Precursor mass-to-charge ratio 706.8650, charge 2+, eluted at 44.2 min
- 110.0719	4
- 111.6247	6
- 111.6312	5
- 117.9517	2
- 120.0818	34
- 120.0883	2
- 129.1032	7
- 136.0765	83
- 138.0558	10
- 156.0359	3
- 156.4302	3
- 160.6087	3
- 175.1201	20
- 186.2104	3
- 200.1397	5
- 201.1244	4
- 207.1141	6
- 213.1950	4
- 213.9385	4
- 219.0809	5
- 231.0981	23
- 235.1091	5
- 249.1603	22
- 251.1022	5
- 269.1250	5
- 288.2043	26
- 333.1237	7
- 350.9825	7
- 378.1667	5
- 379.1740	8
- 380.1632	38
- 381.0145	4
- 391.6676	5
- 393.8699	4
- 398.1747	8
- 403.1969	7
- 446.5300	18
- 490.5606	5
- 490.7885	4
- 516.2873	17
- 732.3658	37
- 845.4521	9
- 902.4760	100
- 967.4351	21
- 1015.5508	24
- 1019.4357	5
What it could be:
- FSYIGLSQ[Deamidated]NNLR	80%
- FSYIGLSQNN[Deamidated]LR	15%
Source protein: Ran-binding protein 9 (RANBP9, Q96S59)
Measured neutral mass: 1411.715 Da
Peak assignments (top candidate):
902.4760	y8
136.0765	immonium Y
380.1632	b3-H2O
732.3658	y6
120.0818	immonium F
288.2043	y2
1015.5508	y9
175.1201	y1
516.2873	y4
845.4521	y7
398.1747	b3
207.1141	a2
235.1091	b2
251.1022	int(SY)
201.1244	int(LS)

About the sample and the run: Sample species: Homo sapiens. Digestion enzyme: trypsin. Ions fragmented via HCD.